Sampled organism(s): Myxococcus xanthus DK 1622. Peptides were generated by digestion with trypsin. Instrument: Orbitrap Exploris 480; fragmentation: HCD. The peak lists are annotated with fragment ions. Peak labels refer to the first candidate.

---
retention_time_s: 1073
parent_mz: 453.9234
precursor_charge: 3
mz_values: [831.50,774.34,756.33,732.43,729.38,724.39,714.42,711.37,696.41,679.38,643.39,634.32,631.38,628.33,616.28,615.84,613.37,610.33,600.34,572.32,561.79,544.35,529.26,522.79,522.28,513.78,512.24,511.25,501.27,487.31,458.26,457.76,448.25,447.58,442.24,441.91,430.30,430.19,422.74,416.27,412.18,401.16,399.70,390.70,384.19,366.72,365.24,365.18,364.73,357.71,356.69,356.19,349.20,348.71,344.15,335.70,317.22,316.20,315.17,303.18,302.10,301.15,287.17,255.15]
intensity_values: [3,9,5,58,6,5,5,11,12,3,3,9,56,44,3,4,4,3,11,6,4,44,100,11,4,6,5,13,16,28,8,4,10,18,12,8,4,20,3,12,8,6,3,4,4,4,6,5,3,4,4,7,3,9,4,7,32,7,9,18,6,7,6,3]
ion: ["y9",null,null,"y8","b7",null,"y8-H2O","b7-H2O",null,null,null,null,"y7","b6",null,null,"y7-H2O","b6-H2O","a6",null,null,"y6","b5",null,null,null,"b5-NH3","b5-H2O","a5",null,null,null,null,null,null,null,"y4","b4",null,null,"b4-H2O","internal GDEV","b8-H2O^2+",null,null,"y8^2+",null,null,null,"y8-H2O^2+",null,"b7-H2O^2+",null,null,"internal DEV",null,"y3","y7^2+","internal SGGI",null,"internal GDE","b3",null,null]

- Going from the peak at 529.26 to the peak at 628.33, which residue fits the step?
  Gap: 99.07 | Match: valine (V) | Residue mass: 99.07

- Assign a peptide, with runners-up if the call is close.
  KGDEVVTSGGILGK, good
Likely co-fragmented peptide: THDVYTGVALAGR (3+, m/z 453.91): y3 303.18, b5 616.28, y7 643.39, b7 774.34